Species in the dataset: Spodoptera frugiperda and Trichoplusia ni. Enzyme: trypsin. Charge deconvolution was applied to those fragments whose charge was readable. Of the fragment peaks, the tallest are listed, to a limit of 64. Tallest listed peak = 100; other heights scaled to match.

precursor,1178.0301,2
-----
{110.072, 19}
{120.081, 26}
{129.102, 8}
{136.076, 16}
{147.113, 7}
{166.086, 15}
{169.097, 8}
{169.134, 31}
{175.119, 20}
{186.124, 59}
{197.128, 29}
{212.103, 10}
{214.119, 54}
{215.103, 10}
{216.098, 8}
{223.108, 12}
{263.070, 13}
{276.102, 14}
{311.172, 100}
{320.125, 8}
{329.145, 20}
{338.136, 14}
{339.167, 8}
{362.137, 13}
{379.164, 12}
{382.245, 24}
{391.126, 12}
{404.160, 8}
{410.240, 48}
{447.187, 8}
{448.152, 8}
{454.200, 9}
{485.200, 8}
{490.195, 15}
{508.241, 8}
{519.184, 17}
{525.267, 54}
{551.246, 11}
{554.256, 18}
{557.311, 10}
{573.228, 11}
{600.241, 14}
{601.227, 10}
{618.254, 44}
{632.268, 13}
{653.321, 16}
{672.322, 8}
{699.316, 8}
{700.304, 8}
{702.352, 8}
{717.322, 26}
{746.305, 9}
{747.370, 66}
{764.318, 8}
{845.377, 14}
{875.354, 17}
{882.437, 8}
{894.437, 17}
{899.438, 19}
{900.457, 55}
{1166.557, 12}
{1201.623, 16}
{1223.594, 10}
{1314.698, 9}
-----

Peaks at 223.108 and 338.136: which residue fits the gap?
The gap comes to 115.028. The residue that fits is aspartate (D), residue mass 115.027.

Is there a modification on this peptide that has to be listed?
Yes. Modification entry: oxidation on M3.

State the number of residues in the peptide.
The peptide is 22 residues long.

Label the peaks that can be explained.
imm. F at 120.08 | y1 at 166.09 | b2 at 215.10 | y2 at 223.11 | PVN internal at 311.17 | y3-H2O at 320.13 | NVD internal at 329.15 | y3 at 338.14 | b3 at 362.14 | DM(ox)Q internal at 391.13 | M(ox)QGA internal at 404.16 | PVNV internal at 410.24 | DM(ox)QG internal at 448.15 | b4 at 490.20 | PVNVD internal at 525.27 | y5 at 551.25 | b6-CH4SO at 554.26 | b6-H2O at 600.24 | b6-NH3 at 601.23 | b6 at 618.25 | b7-CH4SO at 653.32 | b7-H2O at 699.32 | b7-NH3 at 700.30 | b7 at 717.32 | y7 at 747.37 | b8 at 845.38 | y8 at 894.44

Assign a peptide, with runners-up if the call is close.
VDM(ox)QGAVQDQGTTNFPVNVDGF (99%)

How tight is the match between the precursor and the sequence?
Theoretical m/z 1178.0315; mass error -1.2 ppm.

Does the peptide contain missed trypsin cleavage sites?
No site was missed.